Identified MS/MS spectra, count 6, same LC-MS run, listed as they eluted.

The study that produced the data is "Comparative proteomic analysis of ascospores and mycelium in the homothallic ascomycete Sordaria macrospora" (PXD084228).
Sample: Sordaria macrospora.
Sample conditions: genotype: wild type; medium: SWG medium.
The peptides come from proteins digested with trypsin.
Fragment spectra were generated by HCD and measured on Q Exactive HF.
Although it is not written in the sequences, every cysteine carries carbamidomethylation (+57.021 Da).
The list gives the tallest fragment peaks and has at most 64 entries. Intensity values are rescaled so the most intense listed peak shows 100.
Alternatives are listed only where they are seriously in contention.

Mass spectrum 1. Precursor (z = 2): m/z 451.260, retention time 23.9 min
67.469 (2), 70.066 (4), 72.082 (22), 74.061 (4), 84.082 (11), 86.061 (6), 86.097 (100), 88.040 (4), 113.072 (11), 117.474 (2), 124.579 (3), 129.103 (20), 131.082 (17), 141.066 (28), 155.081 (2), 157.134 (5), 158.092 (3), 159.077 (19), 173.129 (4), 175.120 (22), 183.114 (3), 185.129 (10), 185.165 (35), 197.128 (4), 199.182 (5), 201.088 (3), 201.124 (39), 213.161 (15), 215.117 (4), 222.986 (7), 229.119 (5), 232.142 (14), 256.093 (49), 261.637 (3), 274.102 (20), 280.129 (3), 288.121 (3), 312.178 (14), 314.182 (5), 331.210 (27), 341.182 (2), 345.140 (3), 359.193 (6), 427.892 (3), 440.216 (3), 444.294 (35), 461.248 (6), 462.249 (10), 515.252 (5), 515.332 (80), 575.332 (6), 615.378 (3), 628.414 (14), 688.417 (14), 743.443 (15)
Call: GTDIAIVGR
Conf.: 0.99
Could also be: none close
Formula: C38H68N12O13
Residues whose order the peaks leave open: G1-T2
Assignments:
* 175.120 = y1
* 232.142 = y2
* 331.210 = y3
* 444.294 = y4
* 515.332 = y5
* 628.414 = y6
* 743.443 = y7
* 159.077 = b2
* 274.102 = b3
* 158.092 = y1-NH3
* 215.117 = y2-NH3
* 314.182 = y3-NH3
* 141.066 = b2-H2O
* 256.093 = b3-H2O
* 440.216 = b5-H2O
* 131.082 = a2
* 157.134 = int(IA-CO)
* 185.129 = int(IA)
* 185.165 = int(IV-CO)
* 201.124 = int(DI-CO)
* 213.161 = int(IV)
* 229.119 = int(DI)
* 72.082 = V immonium
* 74.061 = T immonium
* 86.097 = L/I immonium
* 88.040 = D immonium

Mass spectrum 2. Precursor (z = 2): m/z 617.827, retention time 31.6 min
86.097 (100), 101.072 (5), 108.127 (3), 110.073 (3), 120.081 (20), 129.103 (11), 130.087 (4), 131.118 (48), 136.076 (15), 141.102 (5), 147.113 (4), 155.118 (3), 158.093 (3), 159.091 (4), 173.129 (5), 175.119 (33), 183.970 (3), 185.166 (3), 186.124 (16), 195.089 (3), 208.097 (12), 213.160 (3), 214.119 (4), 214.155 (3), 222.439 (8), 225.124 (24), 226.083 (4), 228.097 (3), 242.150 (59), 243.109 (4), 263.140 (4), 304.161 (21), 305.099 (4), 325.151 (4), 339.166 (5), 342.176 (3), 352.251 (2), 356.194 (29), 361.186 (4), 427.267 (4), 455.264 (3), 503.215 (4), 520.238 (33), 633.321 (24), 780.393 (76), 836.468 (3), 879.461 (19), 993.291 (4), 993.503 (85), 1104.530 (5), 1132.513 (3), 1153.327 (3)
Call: LQNVFISEER
Conf.: 0.99
Could also be: none close
Formula: C54H87N15O18
Residues whose order the peaks leave open: L1-Q2, S7-E8
Assignments:
* 175.119 = y1
* 304.161 = y2
* 520.238 = y4
* 633.321 = y5
* 780.393 = y6
* 879.461 = y7
* 993.503 = y8
* 242.150 = b2
* 356.194 = b3
* 455.264 = b4
* 158.093 = y1-NH3
* 503.215 = y4-NH3
* 1104.530 = y9-NH3
* 225.124 = b2-NH3
* 339.166 = b3-NH3
* 214.155 = a2
* 427.267 = a4
* 186.124 = int(NV-CO)
* 214.119 = int(NV)
* 243.109 = int(QN)
* 342.176 = int(QNV)
* 361.186 = int(NVF)
* 86.097 = L/I immonium
* 101.072 = Q immonium
* 120.081 = F immonium

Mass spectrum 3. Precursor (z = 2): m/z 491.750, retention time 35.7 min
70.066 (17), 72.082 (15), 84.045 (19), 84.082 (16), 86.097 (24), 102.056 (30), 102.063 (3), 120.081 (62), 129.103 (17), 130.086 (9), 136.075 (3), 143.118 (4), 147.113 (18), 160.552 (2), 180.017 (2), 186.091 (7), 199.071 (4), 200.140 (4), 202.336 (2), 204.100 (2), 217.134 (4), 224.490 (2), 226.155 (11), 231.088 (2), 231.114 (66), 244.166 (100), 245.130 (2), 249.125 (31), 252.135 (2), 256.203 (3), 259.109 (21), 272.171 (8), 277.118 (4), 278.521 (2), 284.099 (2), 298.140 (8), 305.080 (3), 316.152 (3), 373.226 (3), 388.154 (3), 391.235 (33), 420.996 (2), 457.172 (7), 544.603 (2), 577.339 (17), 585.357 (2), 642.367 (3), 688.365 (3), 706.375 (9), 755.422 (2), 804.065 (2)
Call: EFESVFPK
Conf.: 0.99
Could also be: none close
Formula: C47H67N9O14
Residues whose order the peaks leave open: E1-F2, S4-V5
Assignments:
* 147.113 = y1
* 244.166 = y2
* 391.235 = y3
* 577.339 = y5
* 706.375 = y6
* 277.118 = b2
* 129.103 = y1-H2O
* 130.086 = y1-NH3
* 226.155 = y2-H2O
* 373.226 = y3-H2O
* 688.365 = y6-H2O
* 259.109 = b2-H2O
* 388.154 = b3-H2O
* 102.056 = a1
* 249.125 = a2
* 217.134 = int(FP-CO)
* 245.130 = int(FP)
* 298.140 = int(ESV-H2O)
* 316.152 = int(ESV)
* 70.066 = P immonium
* 72.082 = V immonium
* 84.045 = E-H2O immonium
* 84.082 = K-NH3 immonium
* 120.081 = F immonium

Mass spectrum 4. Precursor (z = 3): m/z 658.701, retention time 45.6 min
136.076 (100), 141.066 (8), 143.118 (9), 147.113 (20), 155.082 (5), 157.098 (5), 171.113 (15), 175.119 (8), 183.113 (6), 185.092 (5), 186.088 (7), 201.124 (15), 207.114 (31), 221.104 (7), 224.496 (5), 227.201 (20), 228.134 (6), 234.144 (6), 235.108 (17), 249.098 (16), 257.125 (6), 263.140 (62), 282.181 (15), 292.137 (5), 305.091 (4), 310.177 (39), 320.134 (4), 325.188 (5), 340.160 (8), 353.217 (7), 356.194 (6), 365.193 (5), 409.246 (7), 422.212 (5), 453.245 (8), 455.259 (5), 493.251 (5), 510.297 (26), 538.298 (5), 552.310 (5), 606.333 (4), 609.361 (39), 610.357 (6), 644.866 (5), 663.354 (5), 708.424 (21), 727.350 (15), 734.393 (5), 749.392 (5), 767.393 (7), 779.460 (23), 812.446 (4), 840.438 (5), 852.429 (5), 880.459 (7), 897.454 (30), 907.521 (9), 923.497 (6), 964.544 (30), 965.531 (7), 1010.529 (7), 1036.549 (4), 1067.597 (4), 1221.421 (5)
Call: YALQHNLGLGGAAVVTVYK
Conf.: 0.99
Could also be: none close
Formula: C91H144N24O25
Residues whose order the peaks leave open: Y1-A2, L3-N6, G11-A12
Assignments:
* 147.113 = y1
* 310.177 = y2
* 409.246 = y3
* 510.297 = y4
* 609.361 = y5
* 708.424 = y6
* 779.460 = y7
* 907.521 = y9
* 964.544 = y10
* 235.108 = b2
* 727.350 = b6
* 840.438 = b7
* 897.454 = b8
* 1010.529 = b9
* 207.114 = a2
* 812.446 = a7
* 143.118 = int(LG-CO)
* 171.113 = int(LG)
* 183.113 = int(VT-H2O)
* 186.088 = int(GGA)
* 201.124 = int(VT)
* 228.134 = int(NL)
* 257.125 = int(GGAA)
* 263.140 = int(VY)
* 365.193 = int(HNL)
* 422.212 = int(HNLG)
* 493.251 = int(LQHN)
* 136.076 = Y immonium

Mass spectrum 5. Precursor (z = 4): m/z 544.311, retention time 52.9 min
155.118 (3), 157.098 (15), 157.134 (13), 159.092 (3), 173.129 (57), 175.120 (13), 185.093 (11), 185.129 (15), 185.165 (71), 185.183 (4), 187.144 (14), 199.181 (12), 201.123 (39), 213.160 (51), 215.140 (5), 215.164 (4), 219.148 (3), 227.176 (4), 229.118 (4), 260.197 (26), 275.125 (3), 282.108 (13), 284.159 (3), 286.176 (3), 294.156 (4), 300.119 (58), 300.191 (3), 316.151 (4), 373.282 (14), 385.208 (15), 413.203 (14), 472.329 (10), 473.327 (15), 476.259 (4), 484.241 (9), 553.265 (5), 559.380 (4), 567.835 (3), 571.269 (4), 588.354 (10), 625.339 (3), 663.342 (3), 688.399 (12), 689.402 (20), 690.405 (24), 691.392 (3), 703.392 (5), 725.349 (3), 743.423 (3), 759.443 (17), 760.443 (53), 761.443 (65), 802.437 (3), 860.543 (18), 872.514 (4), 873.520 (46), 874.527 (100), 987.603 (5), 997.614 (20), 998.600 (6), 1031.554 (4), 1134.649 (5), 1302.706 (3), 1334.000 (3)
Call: VTPSDLASLGVHHSTLSVLLK
Conf.: 0.90
Could also be: none close
Formula: C97H164N26O30
Residues whose order the peaks leave open: V1-T2, P3-S4, D5-V11, S14-L16, S17-V18, L20-K21
Assignments:
* 260.197 = y2
* 373.282 = y3
* 187.144 = y3 2+
* 559.380 = y5
* 860.543 = y8
* 997.614 = y9
* 1134.649 = y10
* 567.835 = y10 2+
* 201.123 = b2
* 385.208 = b4
* 173.129 = a2
* 282.108 = int(PSD-H2O)
* 294.156 = int(GVH)
* 300.119 = int(PSD)
* 300.191 = int(LSV)
* 316.151 = int(SDL)
* 413.203 = int(PSDL)
* 484.241 = int(PSDLA)
* 571.269 = int(PSDLAS)

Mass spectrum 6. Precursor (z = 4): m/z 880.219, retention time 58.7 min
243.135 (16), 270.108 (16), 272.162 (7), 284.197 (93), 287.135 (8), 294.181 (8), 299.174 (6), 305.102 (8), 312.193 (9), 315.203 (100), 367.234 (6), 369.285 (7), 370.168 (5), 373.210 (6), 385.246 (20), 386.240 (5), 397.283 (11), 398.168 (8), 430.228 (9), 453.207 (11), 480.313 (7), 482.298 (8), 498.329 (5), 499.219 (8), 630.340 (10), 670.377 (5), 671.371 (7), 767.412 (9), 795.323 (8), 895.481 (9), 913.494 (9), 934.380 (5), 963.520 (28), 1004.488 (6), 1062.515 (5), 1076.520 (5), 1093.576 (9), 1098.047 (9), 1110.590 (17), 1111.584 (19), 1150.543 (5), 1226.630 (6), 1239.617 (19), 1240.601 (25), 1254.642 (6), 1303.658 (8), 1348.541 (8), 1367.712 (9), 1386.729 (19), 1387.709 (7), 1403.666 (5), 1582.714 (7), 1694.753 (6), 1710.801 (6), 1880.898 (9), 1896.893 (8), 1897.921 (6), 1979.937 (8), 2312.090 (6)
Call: VAIITQGTEPTIVAVQGEDEVKEFPVHSIDPAK
Conf.: 0.99
Could also be: none close
Formula: C157H253N39O52
Residues whose order the peaks leave open: V1-I3, Q6-E9, I12-V13, V15-Q16, G17-V21, P25-V26, P31-K33
Assignments:
* 315.203 = y3
* 430.228 = y4
* 272.162 = y5 2+
* 630.340 = y6
* 767.412 = y7
* 963.520 = y9
* 1110.590 = y10
* 1239.617 = y11
* 1367.712 = y12
* 1896.893 = y17
* 1062.515 = y19 2+
* 1098.047 = y20 2+
* 1254.642 = y23 2+
* 284.197 = b3
* 397.283 = b4
* 498.329 = b5
* 913.494 = b9
* 1111.584 = b11
* 1004.488 = y18-NH3 2+
* 480.313 = b5-H2O
* 895.481 = b9-H2O
* 1093.576 = b11-H2O
* 369.285 = a4
* 287.135 = int(TQG)
* 294.181 = int(PTI-H2O)
* 312.193 = int(PTI)
* 385.246 = int(TIVA)
* 453.207 = int(HSID)
* 482.298 = int(PTIVA)